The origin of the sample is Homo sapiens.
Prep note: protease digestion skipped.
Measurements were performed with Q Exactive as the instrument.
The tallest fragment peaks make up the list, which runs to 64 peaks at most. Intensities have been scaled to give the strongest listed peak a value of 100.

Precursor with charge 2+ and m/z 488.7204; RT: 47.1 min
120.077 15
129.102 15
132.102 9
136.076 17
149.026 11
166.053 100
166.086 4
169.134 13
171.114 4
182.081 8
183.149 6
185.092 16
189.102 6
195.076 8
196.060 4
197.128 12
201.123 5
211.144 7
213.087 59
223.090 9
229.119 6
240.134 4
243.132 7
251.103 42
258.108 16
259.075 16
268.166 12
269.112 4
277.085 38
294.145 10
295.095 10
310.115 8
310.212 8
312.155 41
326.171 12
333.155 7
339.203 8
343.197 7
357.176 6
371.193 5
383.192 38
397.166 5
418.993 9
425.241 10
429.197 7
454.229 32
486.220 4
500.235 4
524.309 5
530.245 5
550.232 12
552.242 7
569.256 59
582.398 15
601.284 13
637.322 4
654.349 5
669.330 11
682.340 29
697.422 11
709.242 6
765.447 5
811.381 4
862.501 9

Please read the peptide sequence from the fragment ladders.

The precursor sits at m/z 488.7204 with charge 2+, so the neutral mass is 975.426 Da.

The b ions, taken from the N-terminus, build up from a proton (1.007):
b2 213.087: +212.080 = a gap that may be D + P (this step gives no order)
b3 312.155: +99.068 = V
b4 383.192: +71.037 = A
b5 454.229: +71.037 = A
b6 569.256: +115.027 = D
b7 682.340: +113.084 = L/I
b8 811.381: +129.041 = E
Last b ion to whole peptide (MH+, less water): 147.04 = M(+15.99)

So far the sequence reads [212.080]VAADLEM[+15.9949], with masses in place of the unread parts. L is written for L/I.

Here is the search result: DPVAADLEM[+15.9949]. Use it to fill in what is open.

212.080: DP, 212.080 by calculation
Calculated mass 975.422 Da; observed 975.426 Da.

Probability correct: 99%
Peak assignments:
| m/z | ion |
|---|---|
| 166.05 | y1 |
| 169.13 | int(PV-CO) |
| 171.11 | int(VA) |
| 185.09 | a2 |
| 195.08 | b2-H2O |
| 197.13 | int(PV) |
| 201.12 | int(DL-CO) |
| 213.09 | b2 |
| 229.12 | int(DL) |
| 243.13 | int(LE) |
| 258.11 | int(AAD) |
| 268.17 | int(PVA) |
| 277.09 | y2-H2O |
| 294.15 | b3-H2O |
| 295.10 | y2 |
| 312.16 | b3 |
| 339.20 | int(PVAA) |
| 357.18 | int(VAAD) |
| 371.19 | int(AADL) |
| 383.19 | b4 |
| 429.20 | int(ADLE) |
| 454.23 | b5 |
| 530.25 | y5-CH4SO |
| 569.26 | b6 |
| 601.28 | y6-CH4SO |
| 654.35 | a7 |
| 682.34 | b7 |
| 811.38 | b8 |